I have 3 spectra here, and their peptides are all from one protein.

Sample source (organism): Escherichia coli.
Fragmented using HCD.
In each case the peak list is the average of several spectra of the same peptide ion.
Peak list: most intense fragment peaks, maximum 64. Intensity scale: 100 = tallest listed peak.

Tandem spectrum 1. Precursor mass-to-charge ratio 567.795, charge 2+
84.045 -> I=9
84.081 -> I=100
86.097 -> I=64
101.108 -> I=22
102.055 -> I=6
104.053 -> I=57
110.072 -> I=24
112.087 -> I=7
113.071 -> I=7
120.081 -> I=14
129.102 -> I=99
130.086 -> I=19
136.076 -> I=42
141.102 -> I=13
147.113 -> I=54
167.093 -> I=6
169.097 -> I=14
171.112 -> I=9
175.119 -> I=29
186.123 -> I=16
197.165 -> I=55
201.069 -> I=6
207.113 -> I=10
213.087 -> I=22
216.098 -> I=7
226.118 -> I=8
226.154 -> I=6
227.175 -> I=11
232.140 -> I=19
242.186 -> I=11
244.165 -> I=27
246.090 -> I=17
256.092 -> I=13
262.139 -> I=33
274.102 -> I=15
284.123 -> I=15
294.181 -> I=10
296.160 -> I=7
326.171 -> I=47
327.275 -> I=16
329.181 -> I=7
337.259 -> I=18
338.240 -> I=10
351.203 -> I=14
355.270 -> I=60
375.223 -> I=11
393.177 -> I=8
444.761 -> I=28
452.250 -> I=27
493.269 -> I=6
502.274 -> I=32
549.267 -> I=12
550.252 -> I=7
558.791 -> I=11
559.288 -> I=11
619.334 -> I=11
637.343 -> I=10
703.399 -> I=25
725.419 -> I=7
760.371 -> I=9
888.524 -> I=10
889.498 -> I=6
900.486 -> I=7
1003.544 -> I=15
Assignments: 147.11 y1; 262.14 y2; 375.22 y3; 703.40 y6; 889.50 y7; 1003.54 y8; 502.27 y8 2+; 246.09 b2; 760.37 b6; 129.10 y1-H2O; 130.09 y1-NH3; 493.27 y8-H2O 2+; 558.79 prec-H2O 2+; 329.18 int SQL; 84.05 immonium Q-NH3; 84.08 immonium K-NH3; 86.10 immonium L/I; 101.11 immonium K; 104.05 immonium M; 559.29 prec-H2O 2+ 13C
Candidate: MNK[Carboxymethyl]SQLIDK
Posterior probability: 99%
Competing matches: none in contention

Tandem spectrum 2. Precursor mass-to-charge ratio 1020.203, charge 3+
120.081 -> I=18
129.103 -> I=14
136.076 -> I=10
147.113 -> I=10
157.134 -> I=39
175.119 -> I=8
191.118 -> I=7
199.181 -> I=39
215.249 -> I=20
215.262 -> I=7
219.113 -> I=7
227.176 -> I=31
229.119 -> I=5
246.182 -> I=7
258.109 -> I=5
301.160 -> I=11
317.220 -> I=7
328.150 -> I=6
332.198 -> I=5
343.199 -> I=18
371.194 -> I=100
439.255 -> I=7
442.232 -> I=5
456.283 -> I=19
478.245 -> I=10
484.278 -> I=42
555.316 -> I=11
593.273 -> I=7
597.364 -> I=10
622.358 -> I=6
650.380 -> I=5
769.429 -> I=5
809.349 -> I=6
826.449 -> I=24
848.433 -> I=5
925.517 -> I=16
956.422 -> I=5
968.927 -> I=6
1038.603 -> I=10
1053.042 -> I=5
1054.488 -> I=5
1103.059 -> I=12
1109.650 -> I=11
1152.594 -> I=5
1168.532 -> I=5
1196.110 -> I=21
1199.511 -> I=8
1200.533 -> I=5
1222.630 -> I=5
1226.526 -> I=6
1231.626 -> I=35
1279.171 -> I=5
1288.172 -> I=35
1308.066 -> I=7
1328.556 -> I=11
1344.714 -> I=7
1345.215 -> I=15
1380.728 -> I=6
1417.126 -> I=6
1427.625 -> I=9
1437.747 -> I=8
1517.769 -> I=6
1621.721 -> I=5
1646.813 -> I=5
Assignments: 147.11 y1; 246.18 y2; 317.22 y3; 622.36 y6; 769.43 y7; 826.45 y8; 925.52 y9; 1038.60 y10; 1517.77 y15; 1646.81 y16; 1103.06 y21 2+; 1152.59 y22 2+; 1196.11 y23 2+; 1231.63 y24 2+; 1288.17 y25 2+; 1344.71 y26 2+; 1437.75 y28 2+; 371.19 b4; 484.28 b5; 597.36 b6; 129.10 y1-H2O; 1222.63 y24-H2O 2+; 1279.17 y25-H2O 2+; 157.13 a2; 343.20 a4; 456.28 a5; 191.12 int FA-CO; 199.18 int II-CO; 219.11 int FA; 227.18 int II; 229.12 int LD; 120.08 immonium F; 1345.22 y26 2+ 13C
Candidate: ALDAIIASVTESLKEGDDVALVGFGTFAVK with a sodium ion in place of a proton (+21.982 Da) (unlocalised)
Posterior probability: 99%
Competing matches: none in contention

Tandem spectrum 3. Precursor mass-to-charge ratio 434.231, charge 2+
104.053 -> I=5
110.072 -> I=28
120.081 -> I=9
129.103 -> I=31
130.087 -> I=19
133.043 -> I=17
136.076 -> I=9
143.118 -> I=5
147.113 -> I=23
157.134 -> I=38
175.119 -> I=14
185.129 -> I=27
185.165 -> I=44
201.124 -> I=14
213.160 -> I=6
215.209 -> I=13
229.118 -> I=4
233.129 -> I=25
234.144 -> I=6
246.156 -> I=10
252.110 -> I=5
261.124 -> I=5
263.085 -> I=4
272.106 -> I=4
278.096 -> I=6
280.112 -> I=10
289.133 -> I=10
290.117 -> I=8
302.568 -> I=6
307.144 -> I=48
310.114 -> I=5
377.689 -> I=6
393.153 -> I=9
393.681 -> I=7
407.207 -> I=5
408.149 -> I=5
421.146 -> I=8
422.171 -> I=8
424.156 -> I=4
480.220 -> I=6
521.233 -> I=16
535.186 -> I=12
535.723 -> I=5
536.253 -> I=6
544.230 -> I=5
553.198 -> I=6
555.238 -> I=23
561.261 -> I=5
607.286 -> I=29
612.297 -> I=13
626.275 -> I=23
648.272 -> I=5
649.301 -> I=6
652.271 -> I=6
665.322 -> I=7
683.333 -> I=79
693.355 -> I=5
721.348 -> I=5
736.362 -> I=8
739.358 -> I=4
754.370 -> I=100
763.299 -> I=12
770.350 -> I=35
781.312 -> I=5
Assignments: 147.11 y1; 234.14 y2; 612.30 y6; 683.33 y7; 754.37 y8; 377.69 y8 2+; 185.13 b2; 521.23 b6; 721.35 b8; 129.10 y1-H2O; 130.09 y1-NH3; 665.32 y7-H2O; 736.36 y8-H2O; 157.13 a2; 693.36 a8
Candidate: IAAGADISK, carrying a sodium ion in place of a proton (+21.982 Da) at an undetermined site
Posterior probability: 99%
Competing matches: none in contention

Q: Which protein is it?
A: DNA-binding protein HU-beta (hupB, P0ACF4).

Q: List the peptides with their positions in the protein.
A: MNKSQLIDK (1-9), IAAGADISK (10-18), ALDAIIASVTESLKEGDDVALVGFGTFAVK (24-53).

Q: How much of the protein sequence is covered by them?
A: Together they cover 48 out of 90 residues (53%).